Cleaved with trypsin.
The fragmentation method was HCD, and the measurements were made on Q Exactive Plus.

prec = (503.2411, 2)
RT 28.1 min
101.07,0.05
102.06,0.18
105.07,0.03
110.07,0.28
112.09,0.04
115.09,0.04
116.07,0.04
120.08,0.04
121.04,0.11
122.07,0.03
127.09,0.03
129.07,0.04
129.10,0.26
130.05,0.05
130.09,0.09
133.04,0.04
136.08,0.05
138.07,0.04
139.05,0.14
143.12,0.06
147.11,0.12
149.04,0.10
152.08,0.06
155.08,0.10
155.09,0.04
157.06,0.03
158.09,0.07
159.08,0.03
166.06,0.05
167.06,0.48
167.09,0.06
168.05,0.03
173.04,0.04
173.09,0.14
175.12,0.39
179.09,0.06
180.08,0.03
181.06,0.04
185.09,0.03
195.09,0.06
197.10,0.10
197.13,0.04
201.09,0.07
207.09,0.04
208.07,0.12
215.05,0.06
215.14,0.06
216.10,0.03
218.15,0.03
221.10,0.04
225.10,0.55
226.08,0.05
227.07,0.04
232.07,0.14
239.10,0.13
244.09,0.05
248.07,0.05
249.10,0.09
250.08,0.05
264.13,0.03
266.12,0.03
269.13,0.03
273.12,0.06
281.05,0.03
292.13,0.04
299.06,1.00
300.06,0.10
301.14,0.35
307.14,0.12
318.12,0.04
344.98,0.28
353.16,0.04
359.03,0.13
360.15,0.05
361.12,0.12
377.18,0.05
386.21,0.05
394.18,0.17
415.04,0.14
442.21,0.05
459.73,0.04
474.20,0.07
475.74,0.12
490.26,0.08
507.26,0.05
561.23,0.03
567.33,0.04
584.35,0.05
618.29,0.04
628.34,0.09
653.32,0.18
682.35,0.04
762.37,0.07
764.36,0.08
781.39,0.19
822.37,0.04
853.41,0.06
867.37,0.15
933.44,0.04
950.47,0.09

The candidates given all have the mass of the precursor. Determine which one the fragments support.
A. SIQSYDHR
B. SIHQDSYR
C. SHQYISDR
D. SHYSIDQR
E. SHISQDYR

C, that is, SHQYISDR. Counting the matched b and y ions gives 2 for A, 2 for B, 8 for C, 4 for D and 4 for E.

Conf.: firm, 99%
Marked peaks:
101.07: Imm-Q
110.07: Imm-H
112.09: Imm-R-NH3
136.08: Imm-Y
158.09: y1-NH3
175.12: y1
197.10: a2
207.09: b2-H2O
225.10: b2
273.12: y2-NH3
353.16: b3
360.15: y3-NH3
377.18: y3
459.73: y7(2+)
490.26: y4
653.32: y5
764.36: y6-NH3
781.39: y6